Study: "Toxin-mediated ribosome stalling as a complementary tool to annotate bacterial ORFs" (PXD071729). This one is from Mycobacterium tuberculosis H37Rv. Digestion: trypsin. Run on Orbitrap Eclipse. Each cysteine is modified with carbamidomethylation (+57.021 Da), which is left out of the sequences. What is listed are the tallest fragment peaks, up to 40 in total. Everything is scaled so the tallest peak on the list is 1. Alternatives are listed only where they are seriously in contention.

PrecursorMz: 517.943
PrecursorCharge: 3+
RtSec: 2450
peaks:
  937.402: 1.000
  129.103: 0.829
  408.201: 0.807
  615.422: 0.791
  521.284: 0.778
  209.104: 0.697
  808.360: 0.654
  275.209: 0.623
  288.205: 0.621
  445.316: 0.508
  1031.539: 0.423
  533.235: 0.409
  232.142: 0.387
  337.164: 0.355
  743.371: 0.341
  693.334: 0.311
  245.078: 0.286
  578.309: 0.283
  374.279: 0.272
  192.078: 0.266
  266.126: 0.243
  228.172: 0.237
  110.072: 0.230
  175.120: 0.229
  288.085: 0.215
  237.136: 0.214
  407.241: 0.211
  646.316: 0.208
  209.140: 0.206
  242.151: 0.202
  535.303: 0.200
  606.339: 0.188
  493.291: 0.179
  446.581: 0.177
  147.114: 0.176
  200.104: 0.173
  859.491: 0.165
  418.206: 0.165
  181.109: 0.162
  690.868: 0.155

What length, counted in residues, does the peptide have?
Its length is 16 residues.

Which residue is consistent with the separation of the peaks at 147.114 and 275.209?
The observed gap, 128.095, agrees with the residue mass of lysine (K), 128.095.

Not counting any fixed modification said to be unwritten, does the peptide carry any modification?
No modification to report.

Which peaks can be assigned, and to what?
147.114 [y1], 275.209 [y2], 374.279 [y3], 445.316 [y4], 615.422 [y6], 859.491 [y8], 1031.539 [y10], 209.104 [b2], 266.126 [b3], 337.164 [b4], 408.201 [b5], 521.284 [b6], 578.309 [b7], 693.334 [b8], 808.360 [b9], 937.402 [b10], 129.103 [y1-H2O], 181.109 [a2], 493.291 [a6], 200.104 [internal-GAA], 228.172 [internal-VK], 242.151 [internal-ALG], 245.078 [internal-DE], 288.085 [internal-GDD], 110.072 [immonium H]

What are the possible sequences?
AHGAALGDDEVAAVKK [0.99]
Probably co-isolated: HVVAQANSPIDADGR (3+, m/z 517.26): 175.120 [y1], 232.142 [y2], 237.136 [b2], 407.241 [b4], 418.206 [y4], 533.235 [y5], 535.303 [b5], 606.339 [b6], 646.316 [y6], 743.371 [y7]